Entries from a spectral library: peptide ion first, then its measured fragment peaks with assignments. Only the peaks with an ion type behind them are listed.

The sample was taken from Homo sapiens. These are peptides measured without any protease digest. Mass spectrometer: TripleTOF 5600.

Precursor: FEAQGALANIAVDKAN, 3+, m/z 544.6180
(120.081, 141) immonium F
(200.139, 126) int. KA
(249.119, 194) a2
(299.172, 134) int. LAN
(332.195, 159) y3
(447.222, 392) y4
(476.223, 114) b4
(546.287, 881) y5
(604.273, 182) b6
(617.329, 999) y6
(717.358, 197) b7
(730.410, 172) y7
(788.392, 191) b8
(844.444, 118) y8
(884.438, 110) b9-H2O
(885.407, 146) b9-NH3
(902.450, 724) b9
(1015.525, 310) b10
(1086.545, 176) b11
Conf.: 99%